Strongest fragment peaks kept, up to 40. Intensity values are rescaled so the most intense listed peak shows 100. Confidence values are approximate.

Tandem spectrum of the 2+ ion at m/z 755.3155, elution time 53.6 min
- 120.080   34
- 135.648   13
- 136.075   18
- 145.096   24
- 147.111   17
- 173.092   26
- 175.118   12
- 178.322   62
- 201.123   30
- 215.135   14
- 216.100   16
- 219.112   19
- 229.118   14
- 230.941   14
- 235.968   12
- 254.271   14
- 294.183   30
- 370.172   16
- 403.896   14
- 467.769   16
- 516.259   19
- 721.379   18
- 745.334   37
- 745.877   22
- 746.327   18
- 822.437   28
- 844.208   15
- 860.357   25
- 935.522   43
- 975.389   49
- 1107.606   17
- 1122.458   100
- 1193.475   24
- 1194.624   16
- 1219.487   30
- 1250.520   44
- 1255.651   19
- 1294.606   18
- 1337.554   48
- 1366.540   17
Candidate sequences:
* TASGAFDDNDLC(nem)R [high]
PTMs: N-ethylmaleimide on C12; Molecular formula: C61H92N18O25S; Error: -2.5 ppm; Neutral mass: 1508.616 Da; Stretches of unproven order: T1-A2, N9-D10, L11-C12
Identified fragments:
y1 175.118
y3 516.259
y5 745.334
y6 860.357
y7 975.389
y8 1122.458
y9 1193.475
y10 1250.520
y11 1337.554
b2 173.092
b5-H2O 370.172
a2 145.096
int(DL-CO) 201.123
int(ASG) 216.100
int(AF) 219.112
int(DL) 229.118
F immonium 120.080

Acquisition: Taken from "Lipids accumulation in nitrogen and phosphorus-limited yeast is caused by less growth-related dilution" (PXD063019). Organisms in this study: Yarrowia lipolytica and Rhodotorula toruloides. Sample conditions: strain: IFO0880; material: cells; method: label-free data-dependent acquisition, Orbitrap Fusion Lumos. Protease used: trypsin. Precursor fragmentation: HCD.